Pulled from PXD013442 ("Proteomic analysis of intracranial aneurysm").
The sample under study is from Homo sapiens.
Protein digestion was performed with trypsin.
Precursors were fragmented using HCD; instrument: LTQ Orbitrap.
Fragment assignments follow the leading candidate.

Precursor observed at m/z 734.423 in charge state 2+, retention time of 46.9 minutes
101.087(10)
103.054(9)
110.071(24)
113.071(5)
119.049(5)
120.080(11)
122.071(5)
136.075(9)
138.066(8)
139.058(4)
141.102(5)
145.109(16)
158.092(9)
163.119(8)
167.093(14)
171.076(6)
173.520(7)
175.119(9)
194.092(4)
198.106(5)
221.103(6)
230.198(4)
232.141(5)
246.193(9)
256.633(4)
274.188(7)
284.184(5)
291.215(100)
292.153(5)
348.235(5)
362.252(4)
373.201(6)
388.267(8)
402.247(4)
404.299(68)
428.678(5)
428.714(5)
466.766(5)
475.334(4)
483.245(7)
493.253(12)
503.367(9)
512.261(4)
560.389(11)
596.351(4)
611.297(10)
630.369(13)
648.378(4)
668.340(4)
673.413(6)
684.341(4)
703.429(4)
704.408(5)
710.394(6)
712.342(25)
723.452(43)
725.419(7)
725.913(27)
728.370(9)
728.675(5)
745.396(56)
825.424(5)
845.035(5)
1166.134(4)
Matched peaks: 291.215 = y1 +K(itraq4), 404.299 = y2 +L, 503.367 = y3 +V, 560.389 = y4 +G, 723.452 = y5 +Y, 630.369 = b4, 745.396 = b5 +D, 373.201 = b5 2+, 483.245 = b7 2+ +YG, 274.188 = y1-NH3, 728.370 = b5-NH3, 725.419 = precursor-H2O 2+, 725.913 = precursor-NH3 2+, 136.075 = Imm-Y, 145.109 = intact tag
Rank 1: (itraq4)-RLSEDYGVLK(itraq4)
Confidence in the match: near certain, 99%
Modifications: an iTRAQ 4-plex tag on the N-terminus and an iTRAQ 4-plex tag on K10
Chemical formula: C60[13C]6H110N16[15N]2O19
Explained intensity: 54%
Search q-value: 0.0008
From protein: Peroxiredoxin-2 (PRDX2, P32119)
Species: Homo sapiens